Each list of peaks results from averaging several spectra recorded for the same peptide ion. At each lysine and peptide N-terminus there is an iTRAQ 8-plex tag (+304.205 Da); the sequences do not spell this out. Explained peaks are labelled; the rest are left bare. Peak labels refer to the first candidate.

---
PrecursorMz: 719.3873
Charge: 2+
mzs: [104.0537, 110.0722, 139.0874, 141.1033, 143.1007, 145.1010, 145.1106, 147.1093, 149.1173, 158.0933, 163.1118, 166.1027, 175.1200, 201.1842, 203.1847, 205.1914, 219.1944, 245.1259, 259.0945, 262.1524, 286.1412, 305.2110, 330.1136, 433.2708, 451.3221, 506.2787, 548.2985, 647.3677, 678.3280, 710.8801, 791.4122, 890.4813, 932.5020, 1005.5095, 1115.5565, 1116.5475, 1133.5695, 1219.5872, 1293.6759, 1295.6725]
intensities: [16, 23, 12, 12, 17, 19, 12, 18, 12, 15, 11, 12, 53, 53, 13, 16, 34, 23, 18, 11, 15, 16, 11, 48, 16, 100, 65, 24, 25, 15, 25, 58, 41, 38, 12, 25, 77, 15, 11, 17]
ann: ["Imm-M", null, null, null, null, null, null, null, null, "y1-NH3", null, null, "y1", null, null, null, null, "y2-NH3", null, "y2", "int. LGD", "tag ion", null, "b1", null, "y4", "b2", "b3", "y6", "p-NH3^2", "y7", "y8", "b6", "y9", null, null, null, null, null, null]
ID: QDVLGDLMSR (very high, 99%)
Modified residues: only the fixed ones; Theoretical neutral mass: 1436.7600 Da; Bond coverage: 7 of 9

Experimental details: Sample from Escherichia coli. These are HCD spectra.